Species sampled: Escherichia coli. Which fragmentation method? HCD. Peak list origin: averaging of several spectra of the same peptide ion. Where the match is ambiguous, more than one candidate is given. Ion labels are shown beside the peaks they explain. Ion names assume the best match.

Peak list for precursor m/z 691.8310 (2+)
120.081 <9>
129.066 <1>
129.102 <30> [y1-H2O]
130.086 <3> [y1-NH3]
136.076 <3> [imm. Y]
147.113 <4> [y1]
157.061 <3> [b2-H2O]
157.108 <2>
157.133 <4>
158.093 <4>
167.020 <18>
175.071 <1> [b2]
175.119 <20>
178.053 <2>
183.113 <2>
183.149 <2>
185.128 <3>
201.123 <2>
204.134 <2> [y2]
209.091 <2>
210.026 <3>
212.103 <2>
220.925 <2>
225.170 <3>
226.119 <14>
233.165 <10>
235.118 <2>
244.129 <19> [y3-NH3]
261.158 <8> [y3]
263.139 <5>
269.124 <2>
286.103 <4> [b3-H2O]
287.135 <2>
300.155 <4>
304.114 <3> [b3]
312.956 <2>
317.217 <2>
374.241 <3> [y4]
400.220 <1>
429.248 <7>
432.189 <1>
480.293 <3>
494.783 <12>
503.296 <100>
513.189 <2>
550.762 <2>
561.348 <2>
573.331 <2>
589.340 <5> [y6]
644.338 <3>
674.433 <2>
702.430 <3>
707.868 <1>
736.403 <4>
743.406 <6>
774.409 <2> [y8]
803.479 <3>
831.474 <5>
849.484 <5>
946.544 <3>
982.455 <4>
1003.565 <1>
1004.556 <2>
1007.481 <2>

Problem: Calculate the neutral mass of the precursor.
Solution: Multiplying (m/z − 1.00728) by 2 gives a neutral mass of 1381.647 Da.

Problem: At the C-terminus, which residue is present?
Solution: K, lysine.

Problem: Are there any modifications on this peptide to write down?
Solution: Yes, it has carbamylation on Y5.

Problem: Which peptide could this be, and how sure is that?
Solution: SSEVY(carb)GQTNIGGK
ID confidence: almost certain

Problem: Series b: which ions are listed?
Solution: b2 and b3.

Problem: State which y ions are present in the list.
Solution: y1, y2, y3, y4, y6 and y8.

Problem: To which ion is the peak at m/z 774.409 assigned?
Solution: m/z 774.409, ion y8, the last 8 residues (GQTNIGGK), charge 1+.

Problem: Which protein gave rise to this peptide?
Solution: Glycerol kinase (glpK, P0A6F3), residues 221 to 233.